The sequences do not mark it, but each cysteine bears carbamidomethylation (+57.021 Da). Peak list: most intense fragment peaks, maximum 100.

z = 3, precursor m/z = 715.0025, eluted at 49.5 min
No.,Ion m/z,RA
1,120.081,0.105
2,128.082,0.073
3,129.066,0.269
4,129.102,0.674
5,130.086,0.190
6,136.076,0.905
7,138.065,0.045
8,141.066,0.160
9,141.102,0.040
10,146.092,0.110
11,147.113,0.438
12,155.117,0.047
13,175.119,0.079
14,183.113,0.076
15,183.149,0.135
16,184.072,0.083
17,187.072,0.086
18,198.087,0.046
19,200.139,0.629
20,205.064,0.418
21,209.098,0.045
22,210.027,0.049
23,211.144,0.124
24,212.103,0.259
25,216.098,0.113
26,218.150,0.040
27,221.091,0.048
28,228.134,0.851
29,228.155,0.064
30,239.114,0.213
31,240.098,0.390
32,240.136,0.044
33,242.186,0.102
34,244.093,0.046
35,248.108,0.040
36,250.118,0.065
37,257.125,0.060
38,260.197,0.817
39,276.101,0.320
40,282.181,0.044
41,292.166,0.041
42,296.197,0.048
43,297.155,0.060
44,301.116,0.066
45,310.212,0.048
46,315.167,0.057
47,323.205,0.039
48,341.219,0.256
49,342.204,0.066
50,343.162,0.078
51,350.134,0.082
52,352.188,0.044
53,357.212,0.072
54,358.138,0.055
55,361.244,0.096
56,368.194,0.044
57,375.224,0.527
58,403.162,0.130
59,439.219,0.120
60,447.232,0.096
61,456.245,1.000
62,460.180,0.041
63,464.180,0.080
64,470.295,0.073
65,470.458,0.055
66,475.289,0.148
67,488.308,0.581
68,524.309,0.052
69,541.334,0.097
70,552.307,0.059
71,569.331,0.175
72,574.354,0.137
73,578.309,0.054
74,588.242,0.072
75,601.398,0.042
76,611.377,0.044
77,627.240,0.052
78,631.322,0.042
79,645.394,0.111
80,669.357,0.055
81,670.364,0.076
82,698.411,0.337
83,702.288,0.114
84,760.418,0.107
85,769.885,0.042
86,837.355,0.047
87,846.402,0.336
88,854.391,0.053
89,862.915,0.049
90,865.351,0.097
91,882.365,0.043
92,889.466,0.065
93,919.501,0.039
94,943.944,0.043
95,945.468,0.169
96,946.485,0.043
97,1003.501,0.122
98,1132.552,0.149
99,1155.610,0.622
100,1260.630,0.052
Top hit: QQYGENYKENEDAVNTIK
How sure: 99%
Not ruled out: -
Mods: none
Molecular formula: C91H139N25O35
Theoretical neutral mass: 2141.9865 Da
Mass error: -0.4 ppm
Bonds covered: 12 of 17
Observed mass: 2141.986 Da
Stretches of unproven order: Y3-Y7
Fragment ions: 129.102 y1-H2O; 130.086 y1-NH3; 136.076 imm Y; 147.113 y1; 239.114 b2-H2O; 240.098 b2-NH3; 242.186 y2-H2O; 257.125 b2; 260.197 y2; 297.155 internal VNT-H2O; 301.116 internal GEN; 315.167 internal VNT; 323.205 y6++; 350.134 internal YGE; 361.244 y3; 403.162 b3-NH3; 460.180 b4-NH3; 464.180 internal YGEN; 475.289 y4; 574.354 y5; 588.242 b5-H2O; 645.394 y6; 702.288 b6-H2O; 760.418 y7; 865.351 b7-H2O; 889.466 y8; 943.944 y16++; 1003.501 y9; 1132.552 y10; 1260.630 y11

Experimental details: Recorded for this sample: organism: Clostridium kluyveri-dominated enrichment culture; material: cell pellet; medium: mineral medium. Enzyme: trypsin. Mass spectrometer Q Exactive, fragmentation HCD.